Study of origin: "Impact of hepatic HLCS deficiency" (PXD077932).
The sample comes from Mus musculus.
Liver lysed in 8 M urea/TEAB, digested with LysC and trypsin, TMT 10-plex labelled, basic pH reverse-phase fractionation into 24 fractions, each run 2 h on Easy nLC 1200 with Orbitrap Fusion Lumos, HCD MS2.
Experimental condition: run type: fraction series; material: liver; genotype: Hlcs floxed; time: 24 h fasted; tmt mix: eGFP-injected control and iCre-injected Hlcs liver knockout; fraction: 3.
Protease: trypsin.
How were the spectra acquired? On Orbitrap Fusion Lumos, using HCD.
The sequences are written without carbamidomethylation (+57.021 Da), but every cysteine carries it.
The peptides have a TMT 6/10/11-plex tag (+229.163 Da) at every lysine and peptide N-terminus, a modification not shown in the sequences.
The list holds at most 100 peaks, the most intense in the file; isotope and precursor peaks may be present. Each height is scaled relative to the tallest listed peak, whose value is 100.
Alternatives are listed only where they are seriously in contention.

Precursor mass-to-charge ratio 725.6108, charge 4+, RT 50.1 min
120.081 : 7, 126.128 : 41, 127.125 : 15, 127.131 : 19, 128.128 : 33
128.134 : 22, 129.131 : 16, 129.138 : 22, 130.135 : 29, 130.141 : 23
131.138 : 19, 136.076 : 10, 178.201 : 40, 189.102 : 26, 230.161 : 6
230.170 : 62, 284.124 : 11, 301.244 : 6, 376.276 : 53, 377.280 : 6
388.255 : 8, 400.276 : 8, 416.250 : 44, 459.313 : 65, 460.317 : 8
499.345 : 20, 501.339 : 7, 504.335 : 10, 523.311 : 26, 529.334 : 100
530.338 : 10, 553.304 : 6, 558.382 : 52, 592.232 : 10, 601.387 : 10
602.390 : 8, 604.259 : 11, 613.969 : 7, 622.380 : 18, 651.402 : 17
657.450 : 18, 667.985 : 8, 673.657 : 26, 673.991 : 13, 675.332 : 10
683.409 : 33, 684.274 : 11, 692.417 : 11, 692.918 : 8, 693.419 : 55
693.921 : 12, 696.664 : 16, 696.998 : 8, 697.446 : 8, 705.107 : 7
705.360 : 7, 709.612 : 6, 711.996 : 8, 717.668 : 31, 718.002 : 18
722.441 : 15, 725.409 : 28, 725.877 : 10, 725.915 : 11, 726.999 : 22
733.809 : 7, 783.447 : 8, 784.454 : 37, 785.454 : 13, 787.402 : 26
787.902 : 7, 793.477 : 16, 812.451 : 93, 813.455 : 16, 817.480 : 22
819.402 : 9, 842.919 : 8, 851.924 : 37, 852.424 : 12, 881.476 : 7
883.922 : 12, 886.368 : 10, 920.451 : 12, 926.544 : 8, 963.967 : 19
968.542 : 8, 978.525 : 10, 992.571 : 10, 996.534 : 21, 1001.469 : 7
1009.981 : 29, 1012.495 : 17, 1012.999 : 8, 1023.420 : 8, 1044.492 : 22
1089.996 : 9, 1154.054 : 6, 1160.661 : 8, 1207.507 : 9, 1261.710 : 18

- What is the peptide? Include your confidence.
  WLPGEPSHENNRQEDCVVM[Oxidation]K (99%)

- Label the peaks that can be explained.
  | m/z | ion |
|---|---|
| 126.13 | tag reporter |
| 127.13 | tag reporter |
| 127.13 | tag reporter |
| 128.13 | tag reporter |
| 128.13 | tag reporter |
| 129.13 | tag reporter |
| 129.14 | tag reporter |
| 130.14 | tag reporter |
| 130.14 | tag reporter |
| 131.14 | tag reporter |
| 230.17 | whole tag |
| 284.12 | internal PGE |
| 376.28 | y1 |
| 377.28 | y1 isotope |
| 388.26 | a1 |
| 416.25 | b1 |
| 459.31 | y2-64 |
| 460.32 | y2-64 isotope |
| 501.34 | a2 |
| 523.31 | y2 |
| 529.33 | b2 |
| 530.34 | b2 isotope |
| 558.38 | y3-64 |
| 622.38 | y3 |
| 657.45 | y4-64 |
| 673.66 | b15^3 |
| 673.99 | b15^3 isotope |
| 683.41 | b4 |
| 696.66 | y15^3 |
| 697.00 | y15^3 isotope |
| 705.36 | y9^2 |
| 709.61 | precursor-64^4 |
| 784.45 | a5 |
| 785.45 | a5 isotope |
| 787.40 | y11-64^2 |
| 787.90 | y11-64^2 isotope |
| 812.45 | b5 |
| 813.46 | b5 isotope |
| 817.48 | y5-64 |
| 819.40 | y11^2 |
| 851.92 | y12-64^2 |
| 852.42 | y12-64^2 isotope |
| 881.48 | y5 |
| 883.92 | y12^2 |
| 968.54 | a7 |
| 978.53 | b7-18 |
| 996.53 | b7 |
| 1001.47 | b15-17^2 |
| 1009.98 | b15^2 |
| 1012.50 | y15-64^2 |
| 1013.00 | y15-64^2 isotope |
| 1044.49 | y15^2 |
| 1090.00 | b16^2 |

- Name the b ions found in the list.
  b1, b2, b4, b5, b7, b15 and b16.